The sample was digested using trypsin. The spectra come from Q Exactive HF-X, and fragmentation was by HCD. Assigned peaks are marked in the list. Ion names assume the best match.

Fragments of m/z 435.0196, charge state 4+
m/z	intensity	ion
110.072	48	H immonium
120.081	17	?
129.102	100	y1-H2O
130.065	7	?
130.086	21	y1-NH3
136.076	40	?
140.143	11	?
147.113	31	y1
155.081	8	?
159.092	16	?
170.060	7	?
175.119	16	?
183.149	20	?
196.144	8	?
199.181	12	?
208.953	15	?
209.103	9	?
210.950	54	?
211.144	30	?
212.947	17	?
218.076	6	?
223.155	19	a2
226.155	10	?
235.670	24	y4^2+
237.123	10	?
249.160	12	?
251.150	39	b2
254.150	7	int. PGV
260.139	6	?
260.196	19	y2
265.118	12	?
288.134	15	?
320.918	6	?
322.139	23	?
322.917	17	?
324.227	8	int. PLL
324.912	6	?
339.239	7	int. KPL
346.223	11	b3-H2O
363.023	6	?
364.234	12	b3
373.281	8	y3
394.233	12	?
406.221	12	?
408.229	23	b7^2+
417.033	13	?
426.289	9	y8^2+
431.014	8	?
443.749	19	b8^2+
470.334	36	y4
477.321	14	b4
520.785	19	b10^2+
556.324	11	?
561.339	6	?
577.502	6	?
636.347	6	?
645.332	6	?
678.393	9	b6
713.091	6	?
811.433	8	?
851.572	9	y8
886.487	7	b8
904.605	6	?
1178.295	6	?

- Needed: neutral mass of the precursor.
  The neutral mass is 1736.049 Da, from (m/z − 1.00728) × 4.

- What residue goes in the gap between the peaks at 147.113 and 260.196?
  The spacing of 113.083 matches leucine or isoleucine (L/I), whose residue mass is 113.084.

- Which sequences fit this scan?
  HLLLNSHAPGVKPLLK (99%)

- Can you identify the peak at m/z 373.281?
  m/z 373.281 is due to y3, that is, the last 3 residues (LLK), charge 1+.